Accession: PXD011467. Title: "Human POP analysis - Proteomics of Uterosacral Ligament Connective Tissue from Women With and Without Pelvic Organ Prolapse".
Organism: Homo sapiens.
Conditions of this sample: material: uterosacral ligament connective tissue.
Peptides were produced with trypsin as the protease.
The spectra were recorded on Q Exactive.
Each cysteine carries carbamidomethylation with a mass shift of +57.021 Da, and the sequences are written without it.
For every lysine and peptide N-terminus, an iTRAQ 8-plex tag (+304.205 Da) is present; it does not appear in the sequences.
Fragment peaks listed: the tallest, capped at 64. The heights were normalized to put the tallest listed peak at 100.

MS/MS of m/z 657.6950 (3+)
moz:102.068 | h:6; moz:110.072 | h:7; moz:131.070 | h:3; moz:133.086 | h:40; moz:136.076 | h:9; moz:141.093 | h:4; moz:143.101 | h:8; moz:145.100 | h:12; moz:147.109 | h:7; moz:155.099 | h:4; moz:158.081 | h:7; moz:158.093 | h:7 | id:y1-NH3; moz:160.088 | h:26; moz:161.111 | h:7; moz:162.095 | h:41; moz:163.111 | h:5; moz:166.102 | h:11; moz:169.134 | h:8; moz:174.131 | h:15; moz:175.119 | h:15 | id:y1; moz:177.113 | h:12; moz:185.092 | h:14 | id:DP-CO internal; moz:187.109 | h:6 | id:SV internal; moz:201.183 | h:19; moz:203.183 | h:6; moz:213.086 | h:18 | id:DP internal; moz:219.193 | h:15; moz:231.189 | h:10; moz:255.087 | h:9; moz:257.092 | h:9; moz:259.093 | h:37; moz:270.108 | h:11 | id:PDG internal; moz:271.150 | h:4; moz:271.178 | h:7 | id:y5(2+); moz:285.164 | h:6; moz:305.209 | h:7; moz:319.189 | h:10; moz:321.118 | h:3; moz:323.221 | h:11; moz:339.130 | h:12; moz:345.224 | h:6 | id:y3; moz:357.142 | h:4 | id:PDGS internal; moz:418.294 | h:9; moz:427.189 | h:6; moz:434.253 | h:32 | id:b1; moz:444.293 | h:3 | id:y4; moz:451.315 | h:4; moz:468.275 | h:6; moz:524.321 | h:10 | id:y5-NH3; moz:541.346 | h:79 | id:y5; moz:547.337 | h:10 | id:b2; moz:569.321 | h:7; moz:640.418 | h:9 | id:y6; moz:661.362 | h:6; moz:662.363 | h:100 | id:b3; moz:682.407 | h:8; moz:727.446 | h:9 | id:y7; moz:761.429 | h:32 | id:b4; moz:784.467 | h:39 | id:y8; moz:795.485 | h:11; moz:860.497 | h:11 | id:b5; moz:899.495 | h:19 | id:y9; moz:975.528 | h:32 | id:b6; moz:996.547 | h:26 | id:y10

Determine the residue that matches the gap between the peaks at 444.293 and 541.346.
Gap: 97.053 | Match: proline (P) | Residue mass: 97.053

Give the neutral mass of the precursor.
Neutral mass = 3 × (m/z − 1.00728) = 1970.063 Da.

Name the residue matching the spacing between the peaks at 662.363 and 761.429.
The match is valine (V): gap 99.066, residue mass 99.068.

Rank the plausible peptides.
ELDVVDPDGSVPVGLR
Conf.: 99%
Lower-ranked matches: none close

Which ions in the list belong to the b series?
b1, b2, b3, b4, b5 and b6.

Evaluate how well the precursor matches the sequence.
The calculated m/z equals 657.6949; accordingly, the error equals +0.2 ppm.

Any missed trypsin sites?
Zero.